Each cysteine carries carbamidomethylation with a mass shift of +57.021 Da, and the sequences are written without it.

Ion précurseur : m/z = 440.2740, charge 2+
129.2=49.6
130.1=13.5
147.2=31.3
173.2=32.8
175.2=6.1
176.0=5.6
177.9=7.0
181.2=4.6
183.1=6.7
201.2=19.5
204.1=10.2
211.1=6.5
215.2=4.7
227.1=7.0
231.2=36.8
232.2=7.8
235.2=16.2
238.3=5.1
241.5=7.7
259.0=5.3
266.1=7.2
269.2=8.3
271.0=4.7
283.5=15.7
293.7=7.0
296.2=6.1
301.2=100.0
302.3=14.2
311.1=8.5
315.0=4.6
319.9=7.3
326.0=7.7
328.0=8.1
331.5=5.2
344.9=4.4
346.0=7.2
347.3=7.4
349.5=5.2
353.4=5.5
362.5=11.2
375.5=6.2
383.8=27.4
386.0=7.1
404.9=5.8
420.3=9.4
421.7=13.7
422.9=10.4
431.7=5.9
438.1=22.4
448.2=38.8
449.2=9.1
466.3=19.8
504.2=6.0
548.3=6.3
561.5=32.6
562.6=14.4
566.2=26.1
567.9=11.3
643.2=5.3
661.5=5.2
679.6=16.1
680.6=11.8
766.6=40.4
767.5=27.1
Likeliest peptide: ISLKHPGK [0.99]
Modifications: none
Chemical formula: C40H70N12O10
Calculated monoisotopic mass: 878.5338 Da
Precursor mass error: -0.4 ppm
Backbone bonds with an ion: 7 of 7
Organism: Homo sapiens
Order not shown by the fragments: none
What each peak is:
m/z 301.2: y3+
m/z 129.2: y1-H2O+
m/z 766.6: y7+
m/z 173.2: a2+
m/z 561.5: b5-H2O+
m/z 147.2: y1+
m/z 383.8: y7++
m/z 566.2: y5+
m/z 438.1: y4+
m/z 201.2: b2+
m/z 679.6: y6+
m/z 562.6: b5-H2O+ M+1
m/z 204.1: y2+
m/z 183.1: b2-H2O+
m/z 296.2: b3-H2O+

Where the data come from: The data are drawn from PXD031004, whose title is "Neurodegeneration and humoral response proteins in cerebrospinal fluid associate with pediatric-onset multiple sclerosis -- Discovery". The sample was prepared from Homo sapiens. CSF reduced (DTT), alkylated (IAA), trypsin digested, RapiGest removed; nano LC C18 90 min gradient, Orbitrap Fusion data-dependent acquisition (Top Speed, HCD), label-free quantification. Sample details: material: cerebrospinal fluid; time: first demyelinating attack. Proteins were digested with trypsin. The instrument was Orbitrap Fusion. Fragment masses are of low resolution, good to about 0.5 m/z.